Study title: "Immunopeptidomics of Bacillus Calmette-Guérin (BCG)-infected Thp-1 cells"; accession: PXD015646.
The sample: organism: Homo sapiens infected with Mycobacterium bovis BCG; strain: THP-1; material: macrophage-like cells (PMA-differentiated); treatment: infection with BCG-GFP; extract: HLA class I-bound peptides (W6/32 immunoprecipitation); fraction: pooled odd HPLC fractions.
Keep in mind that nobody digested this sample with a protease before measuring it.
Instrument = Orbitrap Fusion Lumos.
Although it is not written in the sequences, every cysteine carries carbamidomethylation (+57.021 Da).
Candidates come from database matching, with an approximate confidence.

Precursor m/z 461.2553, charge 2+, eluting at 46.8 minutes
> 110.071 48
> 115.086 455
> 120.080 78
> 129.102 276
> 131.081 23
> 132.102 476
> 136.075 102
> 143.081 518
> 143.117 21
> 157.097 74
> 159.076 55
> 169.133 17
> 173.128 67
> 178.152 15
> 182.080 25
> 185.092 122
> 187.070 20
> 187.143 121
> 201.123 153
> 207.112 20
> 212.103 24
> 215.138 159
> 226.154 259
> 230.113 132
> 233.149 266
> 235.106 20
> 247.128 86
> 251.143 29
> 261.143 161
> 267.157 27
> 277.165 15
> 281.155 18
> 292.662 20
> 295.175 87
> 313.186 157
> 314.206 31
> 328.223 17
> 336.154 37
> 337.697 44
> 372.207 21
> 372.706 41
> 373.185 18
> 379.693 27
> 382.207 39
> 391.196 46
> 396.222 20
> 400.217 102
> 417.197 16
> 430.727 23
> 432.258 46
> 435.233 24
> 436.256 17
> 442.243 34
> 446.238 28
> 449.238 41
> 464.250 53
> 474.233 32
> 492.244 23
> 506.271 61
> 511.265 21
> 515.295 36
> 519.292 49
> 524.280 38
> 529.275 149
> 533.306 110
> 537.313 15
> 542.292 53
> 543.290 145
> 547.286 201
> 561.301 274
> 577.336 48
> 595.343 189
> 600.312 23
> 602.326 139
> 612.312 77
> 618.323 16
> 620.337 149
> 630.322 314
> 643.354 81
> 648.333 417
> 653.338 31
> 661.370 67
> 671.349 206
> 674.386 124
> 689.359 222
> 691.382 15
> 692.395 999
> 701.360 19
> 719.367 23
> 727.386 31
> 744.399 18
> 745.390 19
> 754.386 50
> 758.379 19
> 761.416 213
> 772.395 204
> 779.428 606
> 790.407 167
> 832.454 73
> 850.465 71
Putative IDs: {"AASPKSFTL": "99%"}
Mods: none; Chemical formula: C42H68N10O13; Explained intensity: 63%; Bond coverage: 7 of 8; Neutral mass: 920.496 Da; Order not fixed by the main ion series: K5-S6
Assigned peaks: 115.09 is a2+, 120.08 is immonium F, 131.08 is AS-CO internal, 132.10 is y1+, 143.08 is b2+, 157.10 is SP-CO internal, 159.08 is AS internal, 185.09 is SP internal, 207.11 is SF-CO internal, 212.10 is b3-H2O+, 215.14 is y2-H2O+, 226.15 is PK internal, 230.11 is b3+, 233.15 is y2+, 235.11 is SF internal, 295.18 is SPK-H2O internal, 313.19 is SPK internal, 336.15 is SFT internal, 337.70 is y6-H2O++, 400.22 is SPKS internal, 449.24 is y4-H2O+, 464.25 is KSFT internal, 524.28 is b6-H2O+, 542.29 is b6+, 561.30 is PKSFT internal, 577.34 is y5-H2O+, 595.34 is y5+, 661.37 is a7+, 671.35 is b7-H2O+, 674.39 is y6-H2O+, 689.36 is b7+, 692.40 is y6+, 761.42 is y7-H2O+, 772.40 is b8-H2O+, 779.43 is y7+, 790.41 is b8+, 832.45 is y8-H2O+, 850.47 is y8+